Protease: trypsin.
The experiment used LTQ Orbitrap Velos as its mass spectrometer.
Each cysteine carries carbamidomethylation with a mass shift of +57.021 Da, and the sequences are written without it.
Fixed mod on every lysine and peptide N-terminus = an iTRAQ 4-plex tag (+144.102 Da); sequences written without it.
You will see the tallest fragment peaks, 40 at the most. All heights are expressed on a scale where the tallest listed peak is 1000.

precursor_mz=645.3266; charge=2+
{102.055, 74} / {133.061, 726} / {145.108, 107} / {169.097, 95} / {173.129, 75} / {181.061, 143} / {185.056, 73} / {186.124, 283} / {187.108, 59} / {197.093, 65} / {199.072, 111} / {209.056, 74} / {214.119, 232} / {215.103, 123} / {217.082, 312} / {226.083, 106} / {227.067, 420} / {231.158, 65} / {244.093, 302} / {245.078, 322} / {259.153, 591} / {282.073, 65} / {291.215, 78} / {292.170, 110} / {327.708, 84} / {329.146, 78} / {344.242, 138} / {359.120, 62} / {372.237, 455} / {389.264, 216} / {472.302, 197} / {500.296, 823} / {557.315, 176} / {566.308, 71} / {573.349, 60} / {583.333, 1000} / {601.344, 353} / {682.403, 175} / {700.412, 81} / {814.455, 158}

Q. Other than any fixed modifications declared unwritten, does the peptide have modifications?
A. No modifications to list.

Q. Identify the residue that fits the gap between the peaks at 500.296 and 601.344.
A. Gap 101.048: threonine (T), residue mass 101.048.

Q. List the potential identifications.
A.
1. NLQTVNVDEN (secure)

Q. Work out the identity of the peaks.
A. 133.061: y1, 259.153: b1, 372.237: b2, 500.296: b3, 601.344: b4, 700.412: b5, 814.455: b6, 244.093: y2-18, 245.078: y2-17, 359.120: y3-18, 583.333: b4-18, 682.403: b5-18, 231.158: a1, 344.242: a2, 472.302: a3, 573.349: a4, 186.124: internal VN-28, 187.108: internal VD-28, 214.119: internal VN, 215.103: internal VD, 329.146: internal NVD, 102.055: imm. E, 145.108: whole tag

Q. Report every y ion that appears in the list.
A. y1.